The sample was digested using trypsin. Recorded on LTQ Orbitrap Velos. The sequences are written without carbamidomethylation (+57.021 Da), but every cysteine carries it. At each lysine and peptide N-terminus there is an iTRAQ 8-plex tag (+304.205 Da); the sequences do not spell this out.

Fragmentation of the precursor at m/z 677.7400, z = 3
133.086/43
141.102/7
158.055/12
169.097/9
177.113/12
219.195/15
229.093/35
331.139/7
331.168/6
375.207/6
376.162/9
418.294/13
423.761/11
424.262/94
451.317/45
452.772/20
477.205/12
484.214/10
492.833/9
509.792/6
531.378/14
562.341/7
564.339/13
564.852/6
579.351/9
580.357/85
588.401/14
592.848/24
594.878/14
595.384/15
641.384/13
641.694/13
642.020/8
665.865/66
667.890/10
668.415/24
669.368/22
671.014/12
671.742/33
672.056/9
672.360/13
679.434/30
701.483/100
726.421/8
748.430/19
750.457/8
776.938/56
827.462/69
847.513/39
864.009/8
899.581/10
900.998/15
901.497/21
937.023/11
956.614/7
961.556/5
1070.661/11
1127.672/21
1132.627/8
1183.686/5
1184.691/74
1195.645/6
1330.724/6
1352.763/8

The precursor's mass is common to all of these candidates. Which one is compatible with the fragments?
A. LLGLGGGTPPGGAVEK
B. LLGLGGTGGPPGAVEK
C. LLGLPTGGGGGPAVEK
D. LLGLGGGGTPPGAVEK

C (LLGLPTGGGGGPAVEK). Matches among the b and y ions: 13 for A, 13 for B, 22 for C and 13 for D.

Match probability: 99%
Matched peaks: 701.483 = b4; 424.262 = y5^2; 580.357 = y2; 1184.691 = b11; 665.865 = y12^2; 451.317 = y1; 847.513 = y5; 229.093 = internal-GGGG; 671.742 = precursor-H2O^3; 679.434 = y3; 1127.672 = b10; 452.772 = y6^2; 588.401 = b3; 531.378 = b2; 418.294 = b1; 1070.661 = b9; 899.581 = b6; 672.056 = precursor-NH3^3; 169.097 = internal-PA; 750.457 = y4; 1132.627 = y10; 1352.763 = b13; 562.341 = y2-H2O; 141.102 = internal-PA-CO; 956.614 = b7; 1330.724 = y12; 509.792 = y8^2; 961.556 = y7